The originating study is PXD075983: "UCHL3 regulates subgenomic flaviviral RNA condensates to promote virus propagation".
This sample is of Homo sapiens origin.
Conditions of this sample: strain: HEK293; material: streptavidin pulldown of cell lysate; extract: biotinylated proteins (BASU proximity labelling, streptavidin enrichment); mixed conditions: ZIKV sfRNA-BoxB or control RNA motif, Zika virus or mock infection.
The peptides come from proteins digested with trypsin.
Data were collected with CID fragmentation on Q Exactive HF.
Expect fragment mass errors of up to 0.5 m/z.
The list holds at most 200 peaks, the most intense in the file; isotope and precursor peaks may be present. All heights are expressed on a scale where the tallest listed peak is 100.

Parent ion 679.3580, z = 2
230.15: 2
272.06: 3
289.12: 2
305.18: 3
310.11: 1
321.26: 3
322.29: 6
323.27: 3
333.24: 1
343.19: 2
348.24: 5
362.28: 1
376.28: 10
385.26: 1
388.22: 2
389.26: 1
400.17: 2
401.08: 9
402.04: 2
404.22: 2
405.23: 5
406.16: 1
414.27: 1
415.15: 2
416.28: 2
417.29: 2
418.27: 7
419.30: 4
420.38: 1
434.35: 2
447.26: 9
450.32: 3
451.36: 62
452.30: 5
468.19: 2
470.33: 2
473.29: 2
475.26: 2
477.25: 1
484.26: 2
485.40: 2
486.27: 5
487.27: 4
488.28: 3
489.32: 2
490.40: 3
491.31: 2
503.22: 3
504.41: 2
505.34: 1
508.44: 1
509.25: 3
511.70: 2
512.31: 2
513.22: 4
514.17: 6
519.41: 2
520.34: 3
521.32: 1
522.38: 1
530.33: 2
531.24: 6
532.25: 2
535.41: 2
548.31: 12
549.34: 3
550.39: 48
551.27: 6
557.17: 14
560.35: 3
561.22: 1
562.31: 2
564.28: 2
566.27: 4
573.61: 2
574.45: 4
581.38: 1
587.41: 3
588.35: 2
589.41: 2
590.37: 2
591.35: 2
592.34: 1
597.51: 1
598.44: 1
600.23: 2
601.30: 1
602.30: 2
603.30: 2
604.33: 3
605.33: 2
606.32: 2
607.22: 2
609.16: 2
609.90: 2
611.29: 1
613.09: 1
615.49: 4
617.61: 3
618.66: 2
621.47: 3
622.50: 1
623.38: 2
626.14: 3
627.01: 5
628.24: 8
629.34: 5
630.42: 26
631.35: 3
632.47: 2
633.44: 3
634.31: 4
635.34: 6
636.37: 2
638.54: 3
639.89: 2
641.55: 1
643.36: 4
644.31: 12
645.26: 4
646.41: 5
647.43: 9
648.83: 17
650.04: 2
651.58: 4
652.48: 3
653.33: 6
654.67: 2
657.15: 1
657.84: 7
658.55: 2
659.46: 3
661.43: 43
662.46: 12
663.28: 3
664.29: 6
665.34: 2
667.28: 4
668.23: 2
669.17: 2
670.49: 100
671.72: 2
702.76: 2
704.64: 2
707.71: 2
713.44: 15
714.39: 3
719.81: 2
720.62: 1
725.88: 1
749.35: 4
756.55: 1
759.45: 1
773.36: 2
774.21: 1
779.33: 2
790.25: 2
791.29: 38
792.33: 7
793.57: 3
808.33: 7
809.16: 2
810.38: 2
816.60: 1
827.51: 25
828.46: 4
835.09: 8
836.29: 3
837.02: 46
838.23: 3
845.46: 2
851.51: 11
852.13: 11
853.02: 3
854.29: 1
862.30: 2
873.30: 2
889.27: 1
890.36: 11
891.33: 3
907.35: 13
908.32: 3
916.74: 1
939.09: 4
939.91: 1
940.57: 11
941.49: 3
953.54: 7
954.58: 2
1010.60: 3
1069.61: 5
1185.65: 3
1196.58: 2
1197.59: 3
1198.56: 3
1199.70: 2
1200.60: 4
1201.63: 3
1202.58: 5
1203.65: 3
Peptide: QC(cam)EINYVK(tmtpro)
Match confidence: firm
Mods: carbamidomethylation on C2 and a TMTpro tag on K8 | Intensity explained: 39% | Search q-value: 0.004 | Protein: Protein FRG1 (FRG1, Q14331) | Residues: 204-211 | Taxon: Homo sapiens | Precursor neutral mass: 1356.701 Da
Annotated peaks: 670.49 precursor-H2O++; 451.36 y1; 550.39 y2; 791.29 b6-NH3; 827.51 y4; 713.44 y3; 907.35 b7; 940.57 y5; 890.36 b7-NH3; 401.08 b3-NH3; 628.24 b5-NH3; 792.33 b6-NH3 isotope; 808.33 b6; 514.17 b4-NH3; 531.24 b4; 551.27 y2 isotope; 452.30 y1 isotope; 1069.61 y6; 828.46 y4 isotope; 513.22 b4-H2O; 714.39 y3 isotope; 908.32 b7 isotope; 941.49 y5 isotope; 891.33 b7-NH3 isotope; 272.06 b2-NH3; 809.16 b6 isotope; 289.12 b2; 532.25 b4 isotope; 402.04 b3-NH3 isotope